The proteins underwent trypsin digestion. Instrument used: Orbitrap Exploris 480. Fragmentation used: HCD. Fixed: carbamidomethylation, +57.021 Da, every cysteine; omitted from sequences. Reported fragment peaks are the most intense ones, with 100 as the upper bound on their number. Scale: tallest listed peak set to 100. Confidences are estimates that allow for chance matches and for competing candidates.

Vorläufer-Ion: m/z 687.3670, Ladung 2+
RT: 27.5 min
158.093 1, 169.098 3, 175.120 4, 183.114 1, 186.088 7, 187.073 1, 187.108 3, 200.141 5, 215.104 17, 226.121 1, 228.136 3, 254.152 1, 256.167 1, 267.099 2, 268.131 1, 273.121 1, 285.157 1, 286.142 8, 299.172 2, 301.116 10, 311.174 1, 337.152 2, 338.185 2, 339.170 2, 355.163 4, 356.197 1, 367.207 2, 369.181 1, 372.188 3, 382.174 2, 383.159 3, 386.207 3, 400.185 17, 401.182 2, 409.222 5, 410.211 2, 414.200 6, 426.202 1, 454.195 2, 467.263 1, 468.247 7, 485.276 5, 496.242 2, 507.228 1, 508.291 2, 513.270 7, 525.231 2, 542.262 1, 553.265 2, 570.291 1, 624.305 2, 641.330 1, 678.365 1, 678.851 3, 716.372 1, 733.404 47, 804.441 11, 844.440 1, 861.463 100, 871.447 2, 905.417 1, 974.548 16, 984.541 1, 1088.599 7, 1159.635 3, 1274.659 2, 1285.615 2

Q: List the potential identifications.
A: VDANIGAPQVAYR, firm

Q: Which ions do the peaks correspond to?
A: y1-17 = 158.09, int(AP) = 169.10, y1 = 175.12, int(AN) = 186.09, int(DA) = 187.07, a2 = 187.11, int(NI-28) = 200.14, b2 = 215.10, int(PQ) = 226.12, int(NI) = 228.14, b3-18 = 268.13, int(NIG) = 285.16, b3 = 286.14, int(ANI) = 299.17, int(DAN) = 301.12, y2 = 338.19, int(ANIG) = 356.20, y6^2+ = 367.21, a4 = 372.19, b4-18 = 382.17, b4-17 = 383.16, b4 = 400.19, y3 = 409.22, int(DANI) = 414.20, a5 = 485.28, b5-17 = 496.24, y4 = 508.29, b5 = 513.27, b6-17 = 553.27, b6 = 570.29, b7-17 = 624.31, b7 = 641.33, precursor-18^2+ = 678.37, precursor-17^2+ = 678.85, y6-17 = 716.37, y6 = 733.40, y7 = 804.44, y8-17 = 844.44, y8 = 861.46, y9 = 974.55, y10 = 1088.60, y11 = 1159.64, y12 = 1274.66

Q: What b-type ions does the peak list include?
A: b2, b3, b4, b5, b6 and b7.

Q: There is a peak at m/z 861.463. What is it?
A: The ion observed at m/z 861.463 is y8. It represents the last 8 residues (GAPQVAYR), charge 1+.

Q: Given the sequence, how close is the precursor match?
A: The theoretical value, m/z 687.3622, yields a relative error of +6.9 ppm.

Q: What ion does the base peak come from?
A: At m/z 861.463 the ion is y8, which denotes the last 8 residues (GAPQVAYR), charge 1+.